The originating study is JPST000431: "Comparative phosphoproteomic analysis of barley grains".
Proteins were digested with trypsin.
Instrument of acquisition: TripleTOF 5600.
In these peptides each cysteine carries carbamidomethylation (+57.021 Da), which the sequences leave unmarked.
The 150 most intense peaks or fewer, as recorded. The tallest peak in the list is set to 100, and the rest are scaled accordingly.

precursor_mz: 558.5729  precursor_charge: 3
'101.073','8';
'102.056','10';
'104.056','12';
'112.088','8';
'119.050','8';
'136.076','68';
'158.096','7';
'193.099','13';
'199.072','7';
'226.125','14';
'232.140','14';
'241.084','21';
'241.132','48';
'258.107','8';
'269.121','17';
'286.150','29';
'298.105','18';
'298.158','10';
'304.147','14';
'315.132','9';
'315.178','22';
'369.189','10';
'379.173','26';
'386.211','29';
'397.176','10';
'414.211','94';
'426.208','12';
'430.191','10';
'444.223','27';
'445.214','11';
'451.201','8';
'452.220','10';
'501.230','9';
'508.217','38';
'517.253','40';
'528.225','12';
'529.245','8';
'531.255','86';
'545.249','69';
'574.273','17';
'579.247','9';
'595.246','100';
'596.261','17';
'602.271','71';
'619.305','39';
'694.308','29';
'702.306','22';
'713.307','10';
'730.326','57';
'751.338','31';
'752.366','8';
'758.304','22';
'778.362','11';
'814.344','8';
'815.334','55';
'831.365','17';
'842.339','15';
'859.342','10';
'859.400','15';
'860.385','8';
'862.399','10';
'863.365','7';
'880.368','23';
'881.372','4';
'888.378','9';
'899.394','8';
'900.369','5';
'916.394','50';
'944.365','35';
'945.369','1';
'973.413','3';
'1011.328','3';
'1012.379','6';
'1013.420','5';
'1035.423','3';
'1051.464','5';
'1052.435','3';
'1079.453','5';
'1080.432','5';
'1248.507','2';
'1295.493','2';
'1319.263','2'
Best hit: REQMGQEGYSEM(ox)GR (confidence 99%)
PTMs: oxidation on M12
Chemical formula: C65H104N22O26S2
Mass error: +2.1 ppm
Bonds covered: 11 of 13
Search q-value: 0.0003
Peaks accounted for:
| m/z | ion |
|---|---|
| 232.140 | y2 |
| 379.173 | y3 |
| 508.217 | y4 |
| 595.246 | y5 |
| 758.304 | y6 |
| 815.334 | y7 |
| 944.365 | y8 |
| 286.150 | b2 |
| 414.211 | b3 |
| 545.249 | b4 |
| 602.271 | b5 |
| 730.326 | b6 |
| 430.191 | b7(2+) |
| 916.394 | b8 |
| 1079.453 | b9 |
| 315.178 | y3-CH4SO |
| 531.255 | y5-CH4SO |
| 751.338 | y7-CH4SO |
| 269.121 | b2-NH3 |
| 397.176 | b3-NH3 |
| 528.225 | b4-NH3 |
| 713.307 | b6-NH3 |
| 842.339 | b7-NH3 |
| 386.211 | a3 |
| 517.253 | a4 |
| 574.273 | a5 |
| 1051.464 | a9 |
| 258.107 | int EQ |
| 315.132 | int GQE |
| 102.056 | imm(E) |
| 112.088 | imm(R-NH3) |
| 136.076 | imm(Y) |
| 945.369 | y8+i |